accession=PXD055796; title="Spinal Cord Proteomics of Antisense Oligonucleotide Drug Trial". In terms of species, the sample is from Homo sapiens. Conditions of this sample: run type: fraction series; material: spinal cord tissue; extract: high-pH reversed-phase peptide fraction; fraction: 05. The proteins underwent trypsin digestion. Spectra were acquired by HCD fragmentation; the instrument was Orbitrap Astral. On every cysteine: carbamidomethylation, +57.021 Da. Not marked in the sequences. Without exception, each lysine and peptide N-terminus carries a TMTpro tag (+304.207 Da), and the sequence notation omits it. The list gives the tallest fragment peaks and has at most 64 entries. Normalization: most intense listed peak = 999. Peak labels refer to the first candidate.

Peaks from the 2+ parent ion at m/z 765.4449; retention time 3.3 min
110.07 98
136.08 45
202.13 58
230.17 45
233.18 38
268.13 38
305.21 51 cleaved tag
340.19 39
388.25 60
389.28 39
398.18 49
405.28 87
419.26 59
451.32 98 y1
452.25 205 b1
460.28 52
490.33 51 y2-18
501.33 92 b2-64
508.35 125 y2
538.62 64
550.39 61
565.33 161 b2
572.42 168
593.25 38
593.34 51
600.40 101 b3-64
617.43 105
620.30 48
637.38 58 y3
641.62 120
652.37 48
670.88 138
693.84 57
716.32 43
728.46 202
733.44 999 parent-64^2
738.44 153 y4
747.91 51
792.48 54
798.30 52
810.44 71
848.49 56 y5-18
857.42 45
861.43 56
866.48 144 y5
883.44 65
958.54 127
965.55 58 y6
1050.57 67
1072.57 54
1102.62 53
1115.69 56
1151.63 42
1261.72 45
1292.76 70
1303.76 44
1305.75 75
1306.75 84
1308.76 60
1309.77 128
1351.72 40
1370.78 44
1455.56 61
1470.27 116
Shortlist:
  M[+15.9949]LVQTEGK	confident
PTMs: oxidation on M1
Elemental formula: C54[13C]14H118N12[15N]4O20S
Calculated mass: 1528.8780 Da
Matched intensity: 41%
Backbone bonds with an ion: 7 of 7
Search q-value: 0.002
Protein: Probable bifunctional dTTP/UTP pyrophosphatase/methyltransferase protein (ASMTL, O95671)
Peptide ends: one end was not made by the enzyme